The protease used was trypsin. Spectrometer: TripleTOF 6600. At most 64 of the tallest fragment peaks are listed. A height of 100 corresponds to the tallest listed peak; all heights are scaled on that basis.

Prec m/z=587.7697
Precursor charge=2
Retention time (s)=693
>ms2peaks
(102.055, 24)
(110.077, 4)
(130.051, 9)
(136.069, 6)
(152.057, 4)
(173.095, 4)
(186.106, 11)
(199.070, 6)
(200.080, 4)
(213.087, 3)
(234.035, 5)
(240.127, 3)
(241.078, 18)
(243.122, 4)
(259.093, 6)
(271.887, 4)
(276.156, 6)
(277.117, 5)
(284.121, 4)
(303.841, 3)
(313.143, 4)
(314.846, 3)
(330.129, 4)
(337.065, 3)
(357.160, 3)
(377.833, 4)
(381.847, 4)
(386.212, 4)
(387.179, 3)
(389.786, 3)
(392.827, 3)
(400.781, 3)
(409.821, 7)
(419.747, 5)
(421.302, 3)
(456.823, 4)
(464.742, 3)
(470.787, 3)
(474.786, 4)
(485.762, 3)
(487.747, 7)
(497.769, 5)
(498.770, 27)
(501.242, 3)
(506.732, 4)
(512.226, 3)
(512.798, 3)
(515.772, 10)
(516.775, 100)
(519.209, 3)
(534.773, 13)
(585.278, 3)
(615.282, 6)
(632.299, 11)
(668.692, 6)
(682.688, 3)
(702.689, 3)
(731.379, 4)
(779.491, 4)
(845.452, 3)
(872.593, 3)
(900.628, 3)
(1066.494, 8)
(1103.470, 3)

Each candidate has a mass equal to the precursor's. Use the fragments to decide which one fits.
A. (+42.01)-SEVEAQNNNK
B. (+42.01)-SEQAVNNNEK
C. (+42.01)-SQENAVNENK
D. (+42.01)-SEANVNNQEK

Candidate D.

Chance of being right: 0.99
Ions assigned: a1 = 102.06, b1 = 130.05, b2-H2O = 241.08, b2 = 259.09, y2 = 276.16, b3 = 330.13, y5-NH3 = 615.28, y5 = 632.30, y6 = 731.38